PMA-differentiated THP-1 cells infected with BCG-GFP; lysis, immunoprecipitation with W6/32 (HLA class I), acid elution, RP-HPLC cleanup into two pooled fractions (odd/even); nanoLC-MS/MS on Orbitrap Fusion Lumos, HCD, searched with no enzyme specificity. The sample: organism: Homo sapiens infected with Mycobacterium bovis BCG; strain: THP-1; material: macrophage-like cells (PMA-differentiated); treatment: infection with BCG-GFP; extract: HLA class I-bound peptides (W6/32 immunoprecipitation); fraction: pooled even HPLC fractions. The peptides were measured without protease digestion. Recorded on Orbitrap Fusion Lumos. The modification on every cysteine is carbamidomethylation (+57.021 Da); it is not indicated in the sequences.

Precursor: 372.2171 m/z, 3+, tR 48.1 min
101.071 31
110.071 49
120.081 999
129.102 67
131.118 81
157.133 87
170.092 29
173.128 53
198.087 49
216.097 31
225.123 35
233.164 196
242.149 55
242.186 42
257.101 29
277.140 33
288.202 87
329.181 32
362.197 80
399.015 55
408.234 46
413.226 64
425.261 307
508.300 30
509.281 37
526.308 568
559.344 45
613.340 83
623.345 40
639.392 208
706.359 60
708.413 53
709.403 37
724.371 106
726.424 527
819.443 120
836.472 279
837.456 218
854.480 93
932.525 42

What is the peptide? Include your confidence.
{"FLQSLTHRL": "confident, 99%"}

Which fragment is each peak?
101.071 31 imm(Q)
110.071 49 imm(H)
120.081 999 imm(F)
129.102 67 none
131.118 81 none
157.133 87 none
170.092 29 none
173.128 53 none
198.087 49 internal QS-H2O
216.097 31 internal QS
225.123 35 none
233.164 196 a2+
242.149 55 internal LQ
242.186 42 none
257.101 29 none
277.140 33 none
288.202 87 y2+
329.181 32 internal LQS
362.197 80 none
399.015 55 none
408.234 46 y3-NH3+
413.226 64 none
425.261 307 y3+
508.300 30 y4-H2O+
509.281 37 y4-NH3+
526.308 568 y4+
559.344 45 none
613.340 83 none
623.345 40 none
639.392 208 y5+
706.359 60 none
708.413 53 y6-H2O+
709.403 37 y6-NH3+
724.371 106 none
726.424 527 y6+
819.443 120 none
836.472 279 y7-H2O+
837.456 218 y7-NH3+
854.480 93 y7+
932.525 42 none

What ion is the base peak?
The m/z 120.081 peak is imm(F), meaning the immonium ion of phenylalanine.